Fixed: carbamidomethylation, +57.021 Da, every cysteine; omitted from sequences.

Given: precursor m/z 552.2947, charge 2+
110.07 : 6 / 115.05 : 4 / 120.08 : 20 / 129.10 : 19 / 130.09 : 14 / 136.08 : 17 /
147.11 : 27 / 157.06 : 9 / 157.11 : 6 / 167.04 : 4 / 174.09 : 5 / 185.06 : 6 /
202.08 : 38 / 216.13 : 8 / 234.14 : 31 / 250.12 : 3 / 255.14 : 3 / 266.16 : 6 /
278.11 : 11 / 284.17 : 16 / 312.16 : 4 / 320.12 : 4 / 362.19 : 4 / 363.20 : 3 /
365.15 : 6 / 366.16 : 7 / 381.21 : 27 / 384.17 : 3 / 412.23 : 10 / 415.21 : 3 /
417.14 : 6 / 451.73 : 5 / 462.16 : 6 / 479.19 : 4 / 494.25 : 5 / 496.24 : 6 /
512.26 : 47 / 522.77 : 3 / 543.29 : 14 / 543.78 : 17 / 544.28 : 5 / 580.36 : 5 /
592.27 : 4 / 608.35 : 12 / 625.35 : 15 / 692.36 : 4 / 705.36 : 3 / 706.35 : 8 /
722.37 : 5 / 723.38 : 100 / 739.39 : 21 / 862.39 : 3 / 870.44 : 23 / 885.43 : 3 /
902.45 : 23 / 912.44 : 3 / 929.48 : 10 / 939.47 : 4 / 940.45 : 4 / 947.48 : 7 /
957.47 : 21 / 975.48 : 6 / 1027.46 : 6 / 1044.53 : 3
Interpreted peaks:
m/z 723.38: b7
m/z 234.14: y2
m/z 147.11: y1
m/z 381.21: y3
m/z 870.44: b8
m/z 957.47: b9
m/z 120.08: immonium F
m/z 129.10: y1-H2O
m/z 543.78: precursor-NH3²⁺
m/z 543.29: precursor-H2O²⁺
m/z 130.09: y1-NH3
m/z 608.35: b6
m/z 929.48: y9-H2O
m/z 412.23: b4
m/z 216.13: y2-H2O
m/z 706.35: b7-NH3
m/z 947.48: y9
m/z 496.24: y4
m/z 580.36: a6
m/z 692.36: y6
m/z 362.19: b7²⁺
m/z 940.45: b9-NH3
m/z 939.47: b9-H2O
m/z 312.16: int(PVD)
m/z 705.36: b7-H2O
m/z 363.20: y3-H2O
m/z 255.14: b5²⁺
Rank 1: RPSAPVDFSK
ID confidence: secure
Modified residues: none | Formula: C49H78N14O15 | Monoisotopic mass: 1102.5771 Da | Precursor mass error: -2.0 ppm | Bonds covered: 7 of 9 | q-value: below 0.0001 | Protein match: LRP chaperone MESD (MESD, Q14696) | Species: Homo sapiens | Residues whose order the peaks leave open: P2-A4
Apparently also in the isolation window: SNYNLPMHK/2 at m/z 552.27, with b2 202.08, y2 284.17, b3 365.15, y3 415.21, b4 479.19, y4 512.26, b5 592.27, y5 625.35, y6 739.39, y7 902.45

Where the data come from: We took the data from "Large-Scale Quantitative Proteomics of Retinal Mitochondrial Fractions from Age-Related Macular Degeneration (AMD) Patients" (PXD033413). Sampled organism(s): Homo sapiens. The protease here was trypsin. Mass spectrometer used: Orbitrap Fusion Lumos.